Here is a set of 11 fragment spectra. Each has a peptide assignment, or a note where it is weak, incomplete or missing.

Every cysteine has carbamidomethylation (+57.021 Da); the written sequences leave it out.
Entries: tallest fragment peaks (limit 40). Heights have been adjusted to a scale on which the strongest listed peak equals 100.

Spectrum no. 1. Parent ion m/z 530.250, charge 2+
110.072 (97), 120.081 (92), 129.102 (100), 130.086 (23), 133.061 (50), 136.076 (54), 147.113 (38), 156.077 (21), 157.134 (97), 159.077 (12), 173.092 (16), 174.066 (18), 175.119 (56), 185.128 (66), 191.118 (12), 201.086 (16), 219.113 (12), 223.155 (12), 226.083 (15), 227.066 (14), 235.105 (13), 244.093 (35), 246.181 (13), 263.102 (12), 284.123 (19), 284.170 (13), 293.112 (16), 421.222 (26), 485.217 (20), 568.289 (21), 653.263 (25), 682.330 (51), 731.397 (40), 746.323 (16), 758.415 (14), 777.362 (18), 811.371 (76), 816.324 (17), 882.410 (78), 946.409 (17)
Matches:
* IAENFYM[+15.9949]R | 80%
Marked peaks:
Imm-F	120.081
Imm-Y	136.076
a2	157.134
y1	175.119
b2	185.128
y3-CH4SO	421.222
y3	485.217
y4-CH4SO	568.289
y5-CH4SO	682.330
y5	746.323
y6-CH4SO	811.371
y7-CH4SO	882.410
y7	946.409

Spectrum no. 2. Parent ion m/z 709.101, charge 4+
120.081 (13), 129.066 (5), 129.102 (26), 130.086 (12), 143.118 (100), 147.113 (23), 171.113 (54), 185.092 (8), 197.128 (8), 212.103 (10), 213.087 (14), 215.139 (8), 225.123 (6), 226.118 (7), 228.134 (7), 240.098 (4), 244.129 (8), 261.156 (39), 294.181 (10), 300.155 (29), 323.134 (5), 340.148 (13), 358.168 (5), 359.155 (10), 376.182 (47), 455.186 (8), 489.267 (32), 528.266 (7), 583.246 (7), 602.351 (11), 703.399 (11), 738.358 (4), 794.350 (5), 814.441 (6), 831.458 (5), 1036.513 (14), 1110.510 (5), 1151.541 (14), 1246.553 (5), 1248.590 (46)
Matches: none found

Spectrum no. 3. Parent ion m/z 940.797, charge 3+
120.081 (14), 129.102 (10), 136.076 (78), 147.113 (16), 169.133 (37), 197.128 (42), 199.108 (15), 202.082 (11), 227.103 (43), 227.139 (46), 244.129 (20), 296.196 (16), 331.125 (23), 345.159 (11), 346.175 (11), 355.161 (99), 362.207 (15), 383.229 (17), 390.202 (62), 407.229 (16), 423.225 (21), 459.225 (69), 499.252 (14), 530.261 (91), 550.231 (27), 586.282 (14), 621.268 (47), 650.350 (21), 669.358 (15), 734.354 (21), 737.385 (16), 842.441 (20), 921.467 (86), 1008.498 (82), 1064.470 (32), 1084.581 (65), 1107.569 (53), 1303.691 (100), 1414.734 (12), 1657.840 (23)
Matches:
* [+42.0106]-ALYCAISNEVPEQPVVSPSSGAVFEK | 99%
Marked peaks:
Imm-F	120.081
y1-H2O	129.102
Imm-Y	136.076
y1	147.113
internal-VP-CO	169.133
internal-VP	197.128
internal-PE-CO	199.108
internal-SN	202.082
internal-PE	227.103
b2	227.139
internal-PVV	296.196
internal-SNE	331.125
internal-CAI	345.159
internal-PEQ	355.161
a3	362.207
internal-PVVS	383.229
b3	390.202
y3	423.225
internal-PSSGAV	499.252
b4	550.231
b5	621.268
y6	650.350
b6	734.354
y7	737.385
y9	921.467
y10	1008.498
b9	1064.470
y11	1107.569
y13	1303.691
y16	1657.840

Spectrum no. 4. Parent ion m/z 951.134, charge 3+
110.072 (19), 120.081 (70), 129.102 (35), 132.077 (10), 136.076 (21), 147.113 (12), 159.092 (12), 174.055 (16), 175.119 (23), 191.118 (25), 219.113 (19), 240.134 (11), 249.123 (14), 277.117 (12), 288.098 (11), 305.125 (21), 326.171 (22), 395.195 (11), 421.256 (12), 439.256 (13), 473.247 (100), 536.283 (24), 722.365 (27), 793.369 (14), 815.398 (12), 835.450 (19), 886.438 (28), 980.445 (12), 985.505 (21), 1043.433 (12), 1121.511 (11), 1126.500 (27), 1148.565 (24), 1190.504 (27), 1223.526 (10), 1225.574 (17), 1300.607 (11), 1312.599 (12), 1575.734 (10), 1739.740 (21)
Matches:
* [+42.0106]-VTTLELHGYDEFQKYVANIDPNSR | 90%
Marked peaks:
Imm-H	110.072
Imm-F	120.081
Imm-Y	136.076
y1	175.119
internal-EF-CO	249.123
internal-EF	277.117
b3-H2O	326.171
b4-H2O	439.256
y4	473.247
y7	815.398
y8	886.438
y9	985.505
y10	1148.565
b11	1300.607
b13	1575.734

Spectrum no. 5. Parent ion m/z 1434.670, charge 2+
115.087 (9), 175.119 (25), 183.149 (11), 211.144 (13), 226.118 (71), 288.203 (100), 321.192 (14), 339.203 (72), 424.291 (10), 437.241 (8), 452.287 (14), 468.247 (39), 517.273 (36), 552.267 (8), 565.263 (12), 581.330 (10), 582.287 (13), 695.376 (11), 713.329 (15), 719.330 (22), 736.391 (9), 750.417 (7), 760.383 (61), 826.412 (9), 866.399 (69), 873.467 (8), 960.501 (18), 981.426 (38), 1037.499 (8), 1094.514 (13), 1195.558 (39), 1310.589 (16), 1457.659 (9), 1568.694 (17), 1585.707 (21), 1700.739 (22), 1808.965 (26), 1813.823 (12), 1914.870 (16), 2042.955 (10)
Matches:
* IPQIENMGATLDQFDTIDFSDNDIR | 99%
Marked peaks:
y1	175.119
a2	183.149
b2	211.144
internal-PQ	226.118
y2	288.203
b3-H2O	321.192
b3	339.203
a4	424.291
b4	452.287
internal-PQIE	468.247
y4	517.273
b5	581.330
internal-PQIEN	582.287
b6	695.376
internal-PQIENM	713.329
y6	719.330
b7	826.412
y7	866.399
y8	981.426
b10-H2O	1037.499
y9	1094.514
y10	1195.558
y11	1310.589
y12	1457.659
y13-NH3	1568.694
y13	1585.707
y14	1700.739
y15	1813.823
y16	1914.870

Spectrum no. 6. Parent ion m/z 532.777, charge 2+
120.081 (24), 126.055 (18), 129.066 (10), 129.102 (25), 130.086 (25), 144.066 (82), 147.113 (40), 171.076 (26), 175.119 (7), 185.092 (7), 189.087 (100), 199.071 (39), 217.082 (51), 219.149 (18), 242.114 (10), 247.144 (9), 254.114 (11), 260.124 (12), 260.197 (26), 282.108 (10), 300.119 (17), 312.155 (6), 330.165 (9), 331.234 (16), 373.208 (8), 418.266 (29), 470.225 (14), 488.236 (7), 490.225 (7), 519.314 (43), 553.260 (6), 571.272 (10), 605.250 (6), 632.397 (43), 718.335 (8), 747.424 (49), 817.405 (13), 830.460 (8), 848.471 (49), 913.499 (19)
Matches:
* DTTDLTSALK | 99%
Marked peaks:
y1-H2O	129.102
y1-NH3	130.086
y1	147.113
a2	189.087
b2-H2O	199.071
b2	217.082
internal-TSA-H2O	242.114
internal-TSA	260.124
y2	260.197
b3-H2O	300.119
internal-TDL-H2O	312.155
internal-TDL	330.165
y3	331.234
internal-LTSA	373.208
y4	418.266
y5	519.314
y6	632.397
y7	747.424
y8-H2O	830.460
y8	848.471

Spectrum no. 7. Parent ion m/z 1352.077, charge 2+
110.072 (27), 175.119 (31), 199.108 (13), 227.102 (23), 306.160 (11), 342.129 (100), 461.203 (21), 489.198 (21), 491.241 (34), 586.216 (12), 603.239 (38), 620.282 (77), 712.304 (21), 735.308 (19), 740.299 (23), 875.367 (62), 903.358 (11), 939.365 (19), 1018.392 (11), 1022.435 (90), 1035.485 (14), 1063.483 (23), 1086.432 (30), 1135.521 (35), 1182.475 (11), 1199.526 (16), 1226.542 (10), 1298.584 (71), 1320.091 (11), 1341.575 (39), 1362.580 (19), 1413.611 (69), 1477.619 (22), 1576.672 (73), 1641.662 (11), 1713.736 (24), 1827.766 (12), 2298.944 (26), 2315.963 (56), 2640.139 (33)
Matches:
* [-17.0265]-QIVPEDFNHYDYIFGM[+15.9949]DEANMR | 98%
Marked peaks:
Imm-H	110.072
y1	175.119
y2	306.160
internal-PED	342.129
internal-PEDF	489.198
y4	491.241
internal-PEDFN	603.239
y5	620.282
y6	735.308
internal-PEDFNH	740.299
y8-CH4SO	875.367
y8	939.365
y9-CH4SO	1022.435
a9	1035.485
b9	1063.483
y9	1086.432
y10-CH4SO	1135.521
y10	1199.526
b10	1226.542
y11-CH4SO	1298.584
b11	1341.575
y11	1362.580
y12-CH4SO	1413.611
y12	1477.619
y13-CH4SO	1576.672
y14-CH4SO	1713.736
y15-CH4SO	1827.766
y19-CH4SO	2315.963

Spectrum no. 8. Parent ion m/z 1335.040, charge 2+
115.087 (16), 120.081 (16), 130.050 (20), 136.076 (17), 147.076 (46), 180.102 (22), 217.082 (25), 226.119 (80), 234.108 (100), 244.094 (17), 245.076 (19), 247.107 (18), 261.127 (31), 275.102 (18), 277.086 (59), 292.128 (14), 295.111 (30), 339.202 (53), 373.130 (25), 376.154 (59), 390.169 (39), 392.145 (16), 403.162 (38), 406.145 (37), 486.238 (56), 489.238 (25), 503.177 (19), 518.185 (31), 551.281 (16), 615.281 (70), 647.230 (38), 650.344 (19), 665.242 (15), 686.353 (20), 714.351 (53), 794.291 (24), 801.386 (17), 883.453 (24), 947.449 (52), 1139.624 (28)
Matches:
* EYQDEFM[+15.9949]FNDGSGDAPQLM[+15.9949]EVSQ | 60%
Marked peaks:
Imm-F	120.081
y1-NH3	130.050
Imm-Y	136.076
y1	147.076
y2-NH3	217.082
y2	234.108
internal-GDA	244.094
b2-H2O	275.102
internal-PQL	339.202
internal-M[+15.9949]EV	376.154
internal-LM[+15.9949]E	390.169
internal-DEF	392.145
b3-H2O	403.162
internal-PQLM[+15.9949]	486.238
internal-LM[+15.9949]EV	489.238
b4-H2O	518.185
internal-PQLM[+15.9949]E	615.281
b5-H2O	647.230
b5	665.242
internal-PQLM[+15.9949]EV	714.351
b6-H2O	794.291
y8-CH4SO	883.453
y8	947.449

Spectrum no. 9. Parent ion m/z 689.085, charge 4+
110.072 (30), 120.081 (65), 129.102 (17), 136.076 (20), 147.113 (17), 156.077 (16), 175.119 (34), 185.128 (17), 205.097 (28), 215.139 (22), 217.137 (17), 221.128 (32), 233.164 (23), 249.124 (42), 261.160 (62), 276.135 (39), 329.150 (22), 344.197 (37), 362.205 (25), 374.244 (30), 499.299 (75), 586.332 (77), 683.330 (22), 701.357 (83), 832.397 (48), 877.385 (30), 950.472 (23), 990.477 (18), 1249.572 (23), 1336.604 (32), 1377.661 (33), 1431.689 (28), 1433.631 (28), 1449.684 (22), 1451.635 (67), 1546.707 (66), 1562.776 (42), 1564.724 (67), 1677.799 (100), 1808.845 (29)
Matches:
* DPGSCRPDITHQSLLMLMDSPLNR | 90%
Marked peaks:
Imm-H	110.072
y1	175.119
internal-IT	215.139
y4	499.299
y5	586.332
y6	701.357
y7	832.397
b13-H2O	1433.631
b13	1451.635
b14-H2O	1546.707
b14	1564.724
b15	1677.799
b16	1808.845

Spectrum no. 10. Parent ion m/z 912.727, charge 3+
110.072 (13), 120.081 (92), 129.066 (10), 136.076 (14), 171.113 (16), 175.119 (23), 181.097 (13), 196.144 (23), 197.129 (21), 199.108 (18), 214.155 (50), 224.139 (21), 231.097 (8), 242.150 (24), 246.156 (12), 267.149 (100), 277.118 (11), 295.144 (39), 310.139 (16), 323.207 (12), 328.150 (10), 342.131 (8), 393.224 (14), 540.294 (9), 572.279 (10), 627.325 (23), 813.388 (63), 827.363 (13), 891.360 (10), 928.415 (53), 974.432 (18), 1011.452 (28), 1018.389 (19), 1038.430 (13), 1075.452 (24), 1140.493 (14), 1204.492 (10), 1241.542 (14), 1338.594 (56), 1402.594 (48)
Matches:
* QIVPEDFNHYDYIFGM[+15.9949]DEANM[+15.9949]R | 60%
Marked peaks:
Imm-H	110.072
Imm-F	120.081
Imm-Y	136.076
y1	175.119
a2	214.155
b2-H2O	224.139
b2	242.150
b3-H2O	323.207
internal-PED	342.131
y5-CH4SO	572.279
y8-CH4SO	891.360
y9-CH4SO	1038.430

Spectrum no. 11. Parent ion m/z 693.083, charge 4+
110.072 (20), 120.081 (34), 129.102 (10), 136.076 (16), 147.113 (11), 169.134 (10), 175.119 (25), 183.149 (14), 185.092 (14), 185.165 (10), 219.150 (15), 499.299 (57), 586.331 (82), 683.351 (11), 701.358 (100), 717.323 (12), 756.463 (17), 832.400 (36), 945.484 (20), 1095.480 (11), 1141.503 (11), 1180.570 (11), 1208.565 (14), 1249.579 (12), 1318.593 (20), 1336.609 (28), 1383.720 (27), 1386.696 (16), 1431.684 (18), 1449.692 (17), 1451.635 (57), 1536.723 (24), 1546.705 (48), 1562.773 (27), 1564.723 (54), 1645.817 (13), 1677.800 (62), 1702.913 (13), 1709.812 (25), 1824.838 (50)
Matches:
* DPGSCRPDITHQSLLM[+15.9949]LMDSPLNR | 90%
Marked peaks:
Imm-H	110.072
y1	175.119
a2	185.092
y4	499.299
y5	586.331
y6-H2O	683.351
y6	701.358
b13-H2O++	717.323
y7	832.400
y8	945.484
b13	1451.635
a14	1536.723
b14-H2O	1546.705
b14	1564.723
b15	1677.800
b16	1824.838

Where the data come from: The study's record names Spodoptera frugiperda and Trichoplusia ni. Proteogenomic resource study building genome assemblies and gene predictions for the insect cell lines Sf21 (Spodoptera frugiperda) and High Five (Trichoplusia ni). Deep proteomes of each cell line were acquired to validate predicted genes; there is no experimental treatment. Proteolysis: trypsin. These are deconvoluted peaks, so an ion of higher charge, the precursor included, can appear at its 1+ m/z.